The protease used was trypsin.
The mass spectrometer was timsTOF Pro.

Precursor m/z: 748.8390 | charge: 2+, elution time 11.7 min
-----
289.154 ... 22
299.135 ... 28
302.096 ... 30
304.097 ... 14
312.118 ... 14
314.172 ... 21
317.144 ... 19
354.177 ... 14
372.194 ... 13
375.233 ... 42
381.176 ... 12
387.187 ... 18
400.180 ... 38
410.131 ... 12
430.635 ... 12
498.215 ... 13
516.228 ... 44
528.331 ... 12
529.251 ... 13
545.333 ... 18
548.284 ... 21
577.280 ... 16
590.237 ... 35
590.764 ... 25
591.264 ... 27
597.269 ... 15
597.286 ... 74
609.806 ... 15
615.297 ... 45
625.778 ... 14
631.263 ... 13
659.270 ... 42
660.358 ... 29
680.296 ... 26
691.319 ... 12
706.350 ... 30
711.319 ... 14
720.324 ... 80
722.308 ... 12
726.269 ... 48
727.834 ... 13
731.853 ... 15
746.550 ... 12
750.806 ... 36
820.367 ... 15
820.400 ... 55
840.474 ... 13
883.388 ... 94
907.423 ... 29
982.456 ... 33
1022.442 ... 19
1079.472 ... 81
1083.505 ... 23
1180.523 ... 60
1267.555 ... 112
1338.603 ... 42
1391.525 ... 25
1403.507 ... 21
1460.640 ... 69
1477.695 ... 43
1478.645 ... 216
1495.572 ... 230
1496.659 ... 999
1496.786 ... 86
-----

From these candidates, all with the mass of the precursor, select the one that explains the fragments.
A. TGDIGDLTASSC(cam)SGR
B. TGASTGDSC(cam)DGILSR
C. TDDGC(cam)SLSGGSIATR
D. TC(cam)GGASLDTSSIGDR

Option B: TGASTGDSC(cam)DGILSR. Number of matched b and y ions: 2 for A, 13 for B, 0 for C and 0 for D.

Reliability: 0.90
Labelled peaks: prec = 1496.659, y12 = 1267.555, y10 = 1079.472, y11 = 1180.523, y7 = 820.400, b8-H2O = 659.270, y13 = 1338.603, y3 = 375.233, b5-H2O = 400.180, b7 = 590.237, y6 = 660.358, y8 = 907.423, b4-H2O = 299.135, y11 2+ 13C = 591.264, y11 2+ = 590.764, b4 = 317.144, y9 = 1022.442, y5 = 545.333, y12-NH3 2+ = 625.778